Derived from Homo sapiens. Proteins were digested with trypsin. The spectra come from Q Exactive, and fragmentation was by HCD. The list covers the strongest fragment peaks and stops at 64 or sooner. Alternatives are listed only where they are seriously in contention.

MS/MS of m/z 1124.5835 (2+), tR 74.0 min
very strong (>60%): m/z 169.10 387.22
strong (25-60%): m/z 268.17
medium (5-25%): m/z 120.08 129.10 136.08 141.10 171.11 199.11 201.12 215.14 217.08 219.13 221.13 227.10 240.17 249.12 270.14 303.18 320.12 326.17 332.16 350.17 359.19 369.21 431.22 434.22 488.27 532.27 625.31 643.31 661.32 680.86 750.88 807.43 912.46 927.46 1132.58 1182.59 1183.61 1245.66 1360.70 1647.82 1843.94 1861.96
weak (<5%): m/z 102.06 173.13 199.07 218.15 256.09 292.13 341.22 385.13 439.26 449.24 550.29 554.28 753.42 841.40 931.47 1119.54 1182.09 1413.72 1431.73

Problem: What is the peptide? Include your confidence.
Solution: TFTVTEKPEVIDASELTPAVT (confidence 0.99)

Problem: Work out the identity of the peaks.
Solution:
internal-PA	169.10
y4	387.22
internal-PAV	268.17
internal-PA-CO	141.10
imm F	120.08
a2	221.13
y2	219.13
b2	249.12
b3-H2O	332.16
b4-H2O	431.22
internal-TPA	270.14
b3	350.17
y4-H2O	369.21
internal-PEV	326.17
b10	1132.58
b11	1245.66
internal-AV	171.11
y5	488.27
y2-H2O	201.12
internal-LT	215.14
b6-H2O	661.32
b14-H2O²⁺	750.88
b12	1360.70
b15	1647.82
internal-SE	217.08
internal-TP	199.11
b12²⁺	680.86
internal-TEK	359.19
b17	1861.96
b5-H2O	532.27
internal-PE	227.10
b17-H2O	1843.94
b7	807.43
b4	449.24
b13	1431.73
internal-PEVI	439.26
b5	550.29
internal-SE-H2O	199.07
b17²⁺	931.47
internal-PEVID	554.28
y1-H2O	102.06
b13-H2O	1413.72

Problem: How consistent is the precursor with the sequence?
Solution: The calculated m/z is 1124.5834, so the error is +0.1 ppm.